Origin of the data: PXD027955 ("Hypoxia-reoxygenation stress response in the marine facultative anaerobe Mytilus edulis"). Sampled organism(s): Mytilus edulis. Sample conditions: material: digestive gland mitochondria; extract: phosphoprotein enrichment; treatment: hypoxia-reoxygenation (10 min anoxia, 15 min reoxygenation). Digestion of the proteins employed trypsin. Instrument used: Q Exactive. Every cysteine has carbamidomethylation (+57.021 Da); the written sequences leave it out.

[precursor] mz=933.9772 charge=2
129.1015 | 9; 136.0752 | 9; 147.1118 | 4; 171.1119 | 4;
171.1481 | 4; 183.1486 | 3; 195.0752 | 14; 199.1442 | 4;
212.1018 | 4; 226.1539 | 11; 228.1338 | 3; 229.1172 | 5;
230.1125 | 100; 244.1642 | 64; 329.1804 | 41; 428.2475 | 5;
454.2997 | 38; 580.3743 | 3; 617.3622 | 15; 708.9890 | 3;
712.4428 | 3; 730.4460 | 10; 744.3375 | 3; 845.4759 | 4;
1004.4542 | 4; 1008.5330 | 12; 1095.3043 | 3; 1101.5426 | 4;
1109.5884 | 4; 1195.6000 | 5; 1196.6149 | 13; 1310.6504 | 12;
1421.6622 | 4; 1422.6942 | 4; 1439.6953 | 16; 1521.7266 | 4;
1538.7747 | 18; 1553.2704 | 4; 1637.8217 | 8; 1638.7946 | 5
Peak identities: 147.1118 -> y1, 244.1642 -> y2, 454.2997 -> y4, 617.3622 -> y5, 730.4460 -> y6, 845.4759 -> y7, 1008.5330 -> y8, 1109.5884 -> y9, 1196.6149 -> y10, 1310.6504 -> y11, 1439.6953 -> y12, 1538.7747 -> y13, 1637.8217 -> y14, 230.1125 -> b2, 329.1804 -> b3, 428.2475 -> b4, 129.1015 -> y1-H2O, 226.1539 -> y2-H2O, 1521.7266 -> y13-NH3, 212.1018 -> b2-H2O, 1004.4542 -> b9-H2O, 171.1481 -> VV-CO internal, 199.1442 -> VV internal, 228.1338 -> QV internal, 229.1172 -> VE internal, 136.0752 -> imm. Y
ID: TQVVENSTYDLYPIPK
Assignment confidence: secure
Precursor error: -0.7 ppm
Matched intensity: 87%
Bond coverage: 13 of 15
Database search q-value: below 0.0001
Observed mass: 1865.940 Da
Stretches of unproven order: T1-Q2, P13-I14